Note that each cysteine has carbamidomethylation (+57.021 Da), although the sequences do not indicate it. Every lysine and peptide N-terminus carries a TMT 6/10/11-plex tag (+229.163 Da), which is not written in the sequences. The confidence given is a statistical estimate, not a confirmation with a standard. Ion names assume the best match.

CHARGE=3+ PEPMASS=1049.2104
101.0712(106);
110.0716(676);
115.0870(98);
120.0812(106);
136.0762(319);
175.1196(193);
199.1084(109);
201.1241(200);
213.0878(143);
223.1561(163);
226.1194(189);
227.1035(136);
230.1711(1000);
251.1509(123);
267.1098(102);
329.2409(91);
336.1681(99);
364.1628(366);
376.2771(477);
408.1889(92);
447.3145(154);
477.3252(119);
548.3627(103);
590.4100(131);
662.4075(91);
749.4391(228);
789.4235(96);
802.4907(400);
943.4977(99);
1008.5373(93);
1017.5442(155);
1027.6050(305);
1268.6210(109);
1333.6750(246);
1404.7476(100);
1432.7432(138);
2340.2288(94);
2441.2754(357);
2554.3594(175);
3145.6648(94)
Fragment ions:
y1 +R	175.1196
b5	789.4235
b11	1333.6750
b12 +V	1432.7432
y23-NH3	2340.2288
b7-H2O	943.4977
a12	1404.7476
immonium Q	101.0712
immonium H	110.0716
whole tag	230.1711
Matches: {"HVDAHATLSDGVVVQVMGLLSNSGQPER": 0.60, "anything else": 0.40}
Observed mass: 3144.609 Da

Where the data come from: The sample was taken from Homo sapiens. The sample: strain: iPSC line with NKX2-1 GFP and SFTPC tdTomato reporters; material: iPSC-derived alveolar epithelial type 2 cells; genotype: doxycycline-inducible KRAS G12D in AAVS1; extract: whole proteome; tmt mix: doxycycline vs vehicle. The proteins were cleaved with trypsin. Measured on Q Exactive HF-X. The software merged each recognised isotope cluster into one peak at charge 1.